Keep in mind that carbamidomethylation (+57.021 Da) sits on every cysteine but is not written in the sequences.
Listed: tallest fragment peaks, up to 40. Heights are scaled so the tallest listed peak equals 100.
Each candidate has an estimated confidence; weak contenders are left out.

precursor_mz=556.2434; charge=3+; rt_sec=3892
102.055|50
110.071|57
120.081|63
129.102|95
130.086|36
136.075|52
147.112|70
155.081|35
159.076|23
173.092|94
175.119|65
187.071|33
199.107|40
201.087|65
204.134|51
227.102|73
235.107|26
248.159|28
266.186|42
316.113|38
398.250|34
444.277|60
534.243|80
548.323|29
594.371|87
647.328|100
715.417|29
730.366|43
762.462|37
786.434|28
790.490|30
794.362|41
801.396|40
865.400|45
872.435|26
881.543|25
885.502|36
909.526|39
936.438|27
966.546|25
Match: AEDASGEAAAM[Oxidation]LNNMR - 99%
Modifications: oxidation on M11
Chemical formula: C64H107N21O27S2
Intensity explained: 38%
Bond coverage: 8 of 15
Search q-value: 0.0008
Ion assignments: 175.119 (y1), 534.243 (y4), 647.328 (y5), 794.362 (y6), 865.400 (y7), 936.438 (y8), 201.087 (b2), 316.113 (b3), 730.366 (y6-CH4SO), 801.396 (y7-CH4SO), 872.435 (y8-CH4SO), 173.092 (a2), 102.055 (immonium E)

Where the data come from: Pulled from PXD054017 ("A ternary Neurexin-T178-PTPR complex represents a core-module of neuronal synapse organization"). Species listed for the study: Mus musculus and Rattus norvegicus. The sample: material: brain membrane fraction; treatment: none (input membranes); method: Q Exactive HF-X, HCD top25. Digestion of the proteins employed trypsin. Fragmentation = HCD.